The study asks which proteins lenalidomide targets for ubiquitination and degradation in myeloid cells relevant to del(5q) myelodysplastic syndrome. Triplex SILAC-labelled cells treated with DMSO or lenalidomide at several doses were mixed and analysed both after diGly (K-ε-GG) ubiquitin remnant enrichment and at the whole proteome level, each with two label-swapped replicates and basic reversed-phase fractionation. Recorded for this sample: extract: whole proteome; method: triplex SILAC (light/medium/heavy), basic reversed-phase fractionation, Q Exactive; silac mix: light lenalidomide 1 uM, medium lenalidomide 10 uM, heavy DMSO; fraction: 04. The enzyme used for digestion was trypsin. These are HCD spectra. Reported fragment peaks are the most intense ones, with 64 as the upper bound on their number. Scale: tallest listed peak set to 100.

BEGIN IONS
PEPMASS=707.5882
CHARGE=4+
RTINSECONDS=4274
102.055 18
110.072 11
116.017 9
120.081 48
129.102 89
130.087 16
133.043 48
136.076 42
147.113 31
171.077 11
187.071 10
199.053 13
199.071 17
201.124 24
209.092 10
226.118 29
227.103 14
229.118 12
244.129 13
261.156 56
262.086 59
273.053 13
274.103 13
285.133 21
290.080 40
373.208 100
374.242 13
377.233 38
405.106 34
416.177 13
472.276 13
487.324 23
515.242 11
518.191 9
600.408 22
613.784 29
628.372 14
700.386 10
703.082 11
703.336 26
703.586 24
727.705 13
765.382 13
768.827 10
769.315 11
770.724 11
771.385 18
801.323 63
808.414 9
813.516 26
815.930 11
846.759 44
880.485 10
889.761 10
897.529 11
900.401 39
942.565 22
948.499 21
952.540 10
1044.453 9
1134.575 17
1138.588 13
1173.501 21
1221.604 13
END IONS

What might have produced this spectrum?
* C(cam)EDLEC(cam)YVKEMDANKENVILINK, 99%

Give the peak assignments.
102.055 [immonium E], 129.102 [y1-H2O], 130.087 [y1-NH3], 133.043 [a1], 136.076 [immonium Y], 147.113 [y1], 187.071 [int(DA)], 201.124 [int(DL-CO)], 229.118 [int(DL)], 244.129 [y2-NH3], 261.156 [y2], 262.086 [a2], 290.080 [b2], 374.242 [y3], 405.106 [b3], 487.324 [y4], 518.191 [b4], 600.408 [y5], 628.372 [y11^2], 703.082 [precursor-H2O^4], 703.336 [precursor-NH3^4], 703.586 [precursor-NH3^4+i], 727.705 [y18^3], 770.724 [y19^3], 808.414 [y20^3], 813.516 [y7], 815.930 [y14^2], 846.759 [y21^3], 942.565 [y8]

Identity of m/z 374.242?
It is y3 at m/z 374.242: the last 3 residues (INK), charge 1+.

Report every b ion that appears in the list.
b2, b3 and b4.

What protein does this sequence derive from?
Large subunit GTPase 1 homolog (LSG1, Q9H089), residues 191 to 213.